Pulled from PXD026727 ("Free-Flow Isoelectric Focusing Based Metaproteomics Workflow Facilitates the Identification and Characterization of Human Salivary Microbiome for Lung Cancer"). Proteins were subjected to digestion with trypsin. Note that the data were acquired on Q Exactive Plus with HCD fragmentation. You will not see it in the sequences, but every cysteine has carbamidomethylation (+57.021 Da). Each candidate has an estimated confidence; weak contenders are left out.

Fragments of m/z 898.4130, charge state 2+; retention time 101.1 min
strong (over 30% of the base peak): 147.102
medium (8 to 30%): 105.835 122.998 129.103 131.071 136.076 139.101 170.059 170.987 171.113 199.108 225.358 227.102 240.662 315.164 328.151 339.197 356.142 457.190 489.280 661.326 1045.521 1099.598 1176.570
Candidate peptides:
  TPEEFM(+15.99)GDVIGDLNSR: highly likely, 90%
Calculated monoisotopic mass: 1794.8094 Da; Observed mass: 1794.811 Da; Order not shown by the fragments: T1-P2, F5-M6, G7-I10, G11-D12, L13-R16
Fragment ions: {"y10": 1045.52, "a2": 171.11, "b4": 457.19, "y4": 489.28, "b3": 328.15, "PEE internal": 356.14, "b2": 199.11, "LNS internal": 315.16, "y6": 661.33}